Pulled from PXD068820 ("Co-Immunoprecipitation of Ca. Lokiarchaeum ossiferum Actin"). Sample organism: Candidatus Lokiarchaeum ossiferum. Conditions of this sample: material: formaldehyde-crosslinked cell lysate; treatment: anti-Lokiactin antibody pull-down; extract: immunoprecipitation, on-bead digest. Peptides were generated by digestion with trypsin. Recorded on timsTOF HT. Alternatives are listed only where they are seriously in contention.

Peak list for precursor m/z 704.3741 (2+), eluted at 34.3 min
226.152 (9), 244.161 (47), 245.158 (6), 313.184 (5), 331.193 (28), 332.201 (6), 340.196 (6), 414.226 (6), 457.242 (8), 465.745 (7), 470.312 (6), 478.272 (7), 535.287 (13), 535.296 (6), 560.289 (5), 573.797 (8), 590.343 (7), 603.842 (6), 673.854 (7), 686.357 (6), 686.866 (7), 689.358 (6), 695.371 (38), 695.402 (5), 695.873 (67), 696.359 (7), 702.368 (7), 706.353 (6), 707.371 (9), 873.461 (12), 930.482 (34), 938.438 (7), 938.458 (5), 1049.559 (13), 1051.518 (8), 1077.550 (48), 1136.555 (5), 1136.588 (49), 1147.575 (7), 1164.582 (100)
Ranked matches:
  SRLICQATGFSPK 0.99
Precursor error: -0.3 ppm | Measured neutral mass: 1406.734 Da
Matched peaks: b11 = 1164.582, a11 = 1136.588, b10 = 1077.550, parent-H2O++ = 695.371, b9 = 930.482, y3 = 331.193, a10 = 1049.559, y5 = 535.287, b8 = 873.461, y7 = 707.371, y10 = 1051.518, y9 = 938.438, b9++ = 465.745, b3-NH3 = 340.196, b4 = 470.312, y7-H2O = 689.358, y3-H2O = 313.184